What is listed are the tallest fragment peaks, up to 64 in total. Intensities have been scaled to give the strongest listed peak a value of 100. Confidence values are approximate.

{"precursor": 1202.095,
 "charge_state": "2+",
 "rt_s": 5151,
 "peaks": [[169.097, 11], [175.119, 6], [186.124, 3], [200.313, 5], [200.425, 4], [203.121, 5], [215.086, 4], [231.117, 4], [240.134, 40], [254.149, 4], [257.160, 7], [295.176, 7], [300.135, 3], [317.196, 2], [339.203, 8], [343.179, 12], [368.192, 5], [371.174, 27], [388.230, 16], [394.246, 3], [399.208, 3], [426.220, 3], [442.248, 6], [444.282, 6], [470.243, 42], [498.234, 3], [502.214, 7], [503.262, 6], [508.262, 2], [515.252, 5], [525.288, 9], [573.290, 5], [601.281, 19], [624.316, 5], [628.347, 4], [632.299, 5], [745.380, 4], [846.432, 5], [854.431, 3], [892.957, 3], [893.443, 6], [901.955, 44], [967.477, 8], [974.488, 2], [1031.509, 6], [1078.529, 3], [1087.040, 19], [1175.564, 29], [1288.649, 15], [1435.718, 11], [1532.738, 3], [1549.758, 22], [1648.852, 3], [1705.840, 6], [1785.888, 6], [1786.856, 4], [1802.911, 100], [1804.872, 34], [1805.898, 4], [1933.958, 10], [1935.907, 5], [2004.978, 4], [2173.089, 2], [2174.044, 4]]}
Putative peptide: VMPAAMPGVNFLSGGQTLEDAAAR, probability 0.99
Mods: none; Elemental formula: C103H167N29O33S2; Bonds covered: 18 of 23; Protein's organism: Ectocarpus siliculosus; Measured neutral mass: 2402.175 Da; Order taken from the database: V1-M2, P3-A4, G8-V9, S13-G14
Fragment ions: 169.097 int. PA; 175.119 y1; 203.121 a2; 231.117 b2; 240.134 int. PAA; 254.149 int. PGV; 317.196 y3; 368.192 int. PGVN; 371.174 int. MPAA; 388.230 y4; 399.208 b4; 442.248 a5; 470.243 b5; 503.262 y5; 573.290 a6; 601.281 b6; 628.347 int. PGVNFL; 632.299 y6; 745.380 y7; 846.432 y8; 854.431 b9; 892.957 y18-H2O 2+; 893.443 y18-NH3 2+; 901.955 y18 2+; 967.477 y19 2+; 974.488 y9; 1031.509 y10; 1078.529 y22-NH3 2+; 1087.040 y22 2+; 1175.564 y12; 1288.649 y13; 1435.718 y14; 1532.738 y15-NH3; 1549.758 y15; 1705.840 y17; 1785.888 y18-NH3; 1802.911 y18; 1933.958 y19; 2004.978 y20; 2173.089 y22

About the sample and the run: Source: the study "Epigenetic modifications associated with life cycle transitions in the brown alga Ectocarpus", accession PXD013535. Organism: Ectocarpus siliculosus. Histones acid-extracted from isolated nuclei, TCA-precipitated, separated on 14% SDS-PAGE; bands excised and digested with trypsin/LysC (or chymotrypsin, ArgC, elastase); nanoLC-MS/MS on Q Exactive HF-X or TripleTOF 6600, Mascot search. Conditions of this sample: strain: Ec32; material: histones from isolated nuclei; extract: acid-extracted histones, SDS-PAGE gel band, protease digest. Peptides were produced with trypsin as the protease. MS2 spectra: HCD, acquired on Q Exactive HF-X.